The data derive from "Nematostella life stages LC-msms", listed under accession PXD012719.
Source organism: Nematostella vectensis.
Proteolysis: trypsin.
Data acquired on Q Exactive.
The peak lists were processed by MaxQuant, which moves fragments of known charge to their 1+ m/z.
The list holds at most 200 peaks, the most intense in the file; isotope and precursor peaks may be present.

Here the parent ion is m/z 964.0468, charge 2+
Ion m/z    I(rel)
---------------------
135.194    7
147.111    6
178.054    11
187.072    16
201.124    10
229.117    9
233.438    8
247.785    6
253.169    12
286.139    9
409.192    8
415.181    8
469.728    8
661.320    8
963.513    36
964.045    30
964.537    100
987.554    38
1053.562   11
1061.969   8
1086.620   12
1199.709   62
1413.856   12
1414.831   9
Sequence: EVGEVTILVNNAGIVSGKK
Confidence: 90%
Modified residues: none
Chemical formula: C84H147N23O28
Theoretical neutral mass: 1926.0786 Da
Error: +0.2 ppm
Share of listed intensity explained: 48%
Backbone bonds with an ion: 8 of 18
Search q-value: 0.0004
Precursor neutral mass: 1926.079 Da
Fragment ions: 147.111 [y1] | 187.072 [internal-GE] | 201.124 [a2] | 229.117 [b2] | 286.139 [b3] | 415.181 [b4] | 964.045 [precursor++] | 987.554 [y10] | 1086.620 [y11] | 1199.709 [y12] | 1413.856 [y14]